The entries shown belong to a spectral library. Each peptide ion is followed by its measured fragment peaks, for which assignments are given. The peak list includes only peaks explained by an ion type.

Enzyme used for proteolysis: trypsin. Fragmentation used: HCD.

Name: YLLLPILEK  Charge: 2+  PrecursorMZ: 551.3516
129.103; I=11.9 (y1-H2O),
136.076; I=100.0 (Imm-Y),
147.113; I=16.4 (y1),
183.149; I=17.4 (internal LP-CO),
199.182; I=6.2 (internal LL-CO),
211.145; I=12.2 (internal LP),
227.177; I=9.8 (internal LL),
249.160; I=58.3 (a2),
276.154; I=6.0 (y2),
277.156; I=41.4 (b2),
324.229; I=17.8 (internal LLP),
390.241; I=10.4 (b3),
437.313; I=5.9 (internal LLLP),
453.268; I=8.3 (internal PILE),
599.377; I=45.0 (y5),
712.461; I=16.1 (y6),
825.545; I=30.1 (y7)
Conf.: 99%

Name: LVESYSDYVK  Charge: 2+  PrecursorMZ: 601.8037
129.102; I=47.9 (y1-H2O),
130.087; I=22.3 (y1-NH3),
136.076; I=54.5 (Imm-Y),
147.113; I=37.1 (y1),
185.165; I=100.0 (a2),
201.124; I=12.4 (internal VE-CO),
213.160; I=34.2 (b2),
229.120; I=13.9 (internal VE),
246.183; I=7.4 (y2),
366.130; I=8.0 (internal YSD),
409.246; I=9.7 (y3),
524.277; I=8.2 (y4),
611.306; I=7.7 (y5),
774.372; I=8.8 (y6),
861.400; I=27.9 (y7),
972.440; I=9.5 (y8-H2O),
990.443; I=50.4 (y8),
1089.519; I=10.1 (y9)
Conf.: 99%

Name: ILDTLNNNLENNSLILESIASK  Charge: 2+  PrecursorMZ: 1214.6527
199.181; I=16.1 (a2),
217.082; I=13.3 (internal DT),
227.177; I=21.2 (b2),
234.145; I=24.7 (y2),
305.182; I=50.2 (y3),
312.157; I=22.0 (internal LDT-H2O),
330.166; I=23.7 (internal LDT),
342.201; I=12.7 (b3),
415.256; I=9.4 (a4),
418.270; I=13.9 (y4),
425.240; I=37.5 (b4-H2O),
443.252; I=36.6 (b4),
505.300; I=65.4 (y5),
634.337; I=49.7 (y6),
670.380; I=13.9 (b6),
747.429; I=100.0 (y7),
767.387; I=17.0 (b7-NH3),
784.421; I=15.4 (b7),
860.508; I=29.9 (y8),
881.435; I=17.5 (b8-NH3),
898.452; I=17.6 (b8),
973.584; I=12.5 (y9),
994.521; I=13.4 (b9-NH3),
1060.627; I=14.5 (y10),
1174.672; I=13.6 (y11),
1288.706; I=39.5 (y12),
1417.758; I=50.0 (y13),
1530.841; I=29.4 (y14),
1644.858; I=22.5 (y15),
1758.911; I=14.5 (y16),
1855.971; I=15.2 (y17-NH3),
1872.969; I=32.4 (y17)
Conf.: 99%